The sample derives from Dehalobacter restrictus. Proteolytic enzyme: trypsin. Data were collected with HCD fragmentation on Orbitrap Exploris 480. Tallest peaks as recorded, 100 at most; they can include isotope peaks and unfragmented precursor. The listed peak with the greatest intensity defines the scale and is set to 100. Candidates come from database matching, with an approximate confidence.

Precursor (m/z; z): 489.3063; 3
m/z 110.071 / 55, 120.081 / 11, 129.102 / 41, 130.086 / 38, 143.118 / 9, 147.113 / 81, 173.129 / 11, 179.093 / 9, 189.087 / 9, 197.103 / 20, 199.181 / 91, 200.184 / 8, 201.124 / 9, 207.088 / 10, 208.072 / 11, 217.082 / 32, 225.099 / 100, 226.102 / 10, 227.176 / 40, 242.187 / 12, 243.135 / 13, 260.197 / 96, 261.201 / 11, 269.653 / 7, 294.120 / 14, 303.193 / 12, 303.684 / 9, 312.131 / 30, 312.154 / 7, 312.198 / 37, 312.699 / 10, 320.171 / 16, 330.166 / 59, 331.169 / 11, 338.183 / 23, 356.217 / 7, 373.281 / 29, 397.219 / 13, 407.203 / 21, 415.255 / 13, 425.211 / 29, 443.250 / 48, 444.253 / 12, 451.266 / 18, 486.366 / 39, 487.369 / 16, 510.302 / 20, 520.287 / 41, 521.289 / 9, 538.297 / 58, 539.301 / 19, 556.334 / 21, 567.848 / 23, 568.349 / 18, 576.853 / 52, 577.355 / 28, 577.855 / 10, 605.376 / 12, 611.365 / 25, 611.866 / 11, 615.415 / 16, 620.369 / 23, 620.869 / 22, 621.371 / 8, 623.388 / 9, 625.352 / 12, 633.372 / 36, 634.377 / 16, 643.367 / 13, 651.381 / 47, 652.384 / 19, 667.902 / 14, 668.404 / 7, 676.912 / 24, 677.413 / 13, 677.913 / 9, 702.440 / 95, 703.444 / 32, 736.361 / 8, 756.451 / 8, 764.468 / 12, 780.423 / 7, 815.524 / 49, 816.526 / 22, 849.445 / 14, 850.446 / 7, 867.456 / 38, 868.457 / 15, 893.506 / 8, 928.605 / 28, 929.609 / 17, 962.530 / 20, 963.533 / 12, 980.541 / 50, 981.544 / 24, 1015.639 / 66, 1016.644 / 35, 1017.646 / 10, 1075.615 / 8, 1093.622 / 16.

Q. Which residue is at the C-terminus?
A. Lysine, written K.

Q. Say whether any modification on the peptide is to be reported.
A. None to report.

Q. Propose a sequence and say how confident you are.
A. ILSHSLLSELIIK
Assignment confidence: 0.99

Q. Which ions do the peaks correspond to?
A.
immonium H 110.071
y(1)-H2O 129.102
y(1)-NH3 130.086
y(1) 147.113
LS-CO internal 173.129
SE-CO internal 189.087
SH-CO internal 197.103
a(2) 199.181
a(2) isotope 200.184
LS internal 201.124
SH-H2O internal 207.088
SE internal 217.082
SH internal 225.099
SH internal isotope 226.102
b(2) 227.176
y(2)-H2O 242.187
EL internal 243.135
y(2) 260.197
y(2) isotope 261.201
b(5)^2+ 269.653
SHS-H2O internal 294.120
SHS internal 312.131
LSE-H2O internal 312.154
LSH-H2O internal 320.171
LSE internal 330.166
LSE internal isotope 331.169
LSH internal 338.183
ELI internal 356.217
y(3) 373.281
LSHS internal 425.211
LLSE internal 443.250
LLSE internal isotope 444.253
b(4) 451.266
y(4) 486.366
y(4) isotope 487.369
a(5) 510.302
b(5)-H2O 520.287
b(5)-H2O isotope 521.289
b(5) 538.297
b(5) isotope 539.301
y(10)-H2O^2+ 567.848
y(10)-H2O^2+ isotope 568.349
y(10)^2+ 576.853
y(10)^2+ isotope 577.355
y(10)^2+ 2nd isotope 577.855
y(11)-H2O^2+ 611.365
y(11)-H2O^2+ isotope 611.866
y(11)^2+ 620.369
y(11)^2+ isotope 620.869
y(11)^2+ 2nd isotope 621.371
a(6) 623.388
b(6)-H2O 633.372
b(6)-H2O isotope 634.377
b(6) 651.381
b(6) isotope 652.384
y(12)-H2O^2+ 667.902
y(12)-H2O^2+ isotope 668.404
y(12)^2+ 676.912
y(12)^2+ isotope 677.413
y(12)^2+ 2nd isotope 677.913
y(6) 702.440
y(6) isotope 703.444
b(7) 764.468
y(7) 815.524
y(7) isotope 816.526
y(8) 928.605
y(8) isotope 929.609
b(9)-H2O 962.530
b(9)-H2O isotope 963.533
b(9) 980.541
b(9) isotope 981.544
y(9) 1015.639
y(9) isotope 1016.644
y(9) 2nd isotope 1017.646
b(10)-H2O 1075.615
b(10) 1093.622